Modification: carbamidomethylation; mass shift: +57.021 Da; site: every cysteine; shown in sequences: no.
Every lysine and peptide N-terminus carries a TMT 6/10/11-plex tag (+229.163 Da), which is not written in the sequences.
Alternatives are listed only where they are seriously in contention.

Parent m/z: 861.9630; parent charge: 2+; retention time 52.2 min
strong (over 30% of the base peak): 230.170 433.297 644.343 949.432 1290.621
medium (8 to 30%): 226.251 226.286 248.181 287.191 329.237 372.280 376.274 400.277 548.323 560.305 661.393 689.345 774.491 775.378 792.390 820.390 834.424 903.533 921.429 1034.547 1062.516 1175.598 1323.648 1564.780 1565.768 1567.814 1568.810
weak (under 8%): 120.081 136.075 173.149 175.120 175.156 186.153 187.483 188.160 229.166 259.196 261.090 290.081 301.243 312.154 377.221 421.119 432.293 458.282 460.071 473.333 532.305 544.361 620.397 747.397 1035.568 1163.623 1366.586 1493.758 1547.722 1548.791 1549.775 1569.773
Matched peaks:
mz,ion
433.30,y2
230.17,intact tag
949.43,b6
1290.62,b9
689.35,b4
287.19,b1
1062.52,b7
372.28,a2
548.32,y3
400.28,b2
820.39,b5
376.27,y1
560.31,b3
1175.60,b8
774.49,y5
792.39,a5
903.53,y6
1323.65,y9
532.31,a3
259.20,a1
1163.62,y8
290.08,int CE
261.09,int EM
421.12,int CEM
Proposed peptides:
1. GICEMELLDGK (very high)
PTMs: only the fixed ones; Chemical formula: C68[13C]8H129N15[15N]2O23S2; Monoisotopic mass: 1721.9098 Da; Precursor error: +1.0 ppm; Bond coverage: 10 of 10; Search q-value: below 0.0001; Protein match: Condensin complex subunit 1 (NCAPD2, Q15021); Residues: 998-1008; Organism: Homo sapiens; Neutral mass: 1721.911 Da

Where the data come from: Sampled organism(s): Homo sapiens. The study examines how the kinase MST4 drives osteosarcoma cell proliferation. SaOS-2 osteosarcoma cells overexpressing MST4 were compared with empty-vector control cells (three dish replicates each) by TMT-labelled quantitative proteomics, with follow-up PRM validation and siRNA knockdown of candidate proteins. Recorded for this sample: strain: SaOS-2; material: osteosarcoma cells; tmt mix: MST4 overexpression and empty vector control, three replicates each. Digestion was done with trypsin. MS/MS on Orbitrap Fusion, fragmentation by HCD.